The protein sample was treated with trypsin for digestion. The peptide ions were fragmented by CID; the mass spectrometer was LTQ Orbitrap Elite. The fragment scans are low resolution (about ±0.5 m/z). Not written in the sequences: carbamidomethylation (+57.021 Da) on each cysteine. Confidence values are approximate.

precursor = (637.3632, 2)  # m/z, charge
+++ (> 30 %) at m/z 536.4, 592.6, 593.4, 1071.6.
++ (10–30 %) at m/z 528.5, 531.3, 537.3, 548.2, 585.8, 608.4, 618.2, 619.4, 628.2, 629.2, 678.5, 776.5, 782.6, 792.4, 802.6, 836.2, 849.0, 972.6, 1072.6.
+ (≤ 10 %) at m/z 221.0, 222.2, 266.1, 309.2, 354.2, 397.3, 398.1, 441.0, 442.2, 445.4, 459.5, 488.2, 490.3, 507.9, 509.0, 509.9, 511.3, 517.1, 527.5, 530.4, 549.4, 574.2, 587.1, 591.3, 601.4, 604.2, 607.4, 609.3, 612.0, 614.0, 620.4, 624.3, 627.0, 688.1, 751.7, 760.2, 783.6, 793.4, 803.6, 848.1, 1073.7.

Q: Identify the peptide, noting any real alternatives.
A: AMVSKGDLGLVIA [0.95]

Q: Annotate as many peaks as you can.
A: y4-H2O (397.3), b5 (517.1), y11^2 or b11^2 (536.4), b8 (802.6), b8 isotope (803.6), y10 or b10 (972.6), y11 or b11 (1071.6)

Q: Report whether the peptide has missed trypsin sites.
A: missed=1; after K5.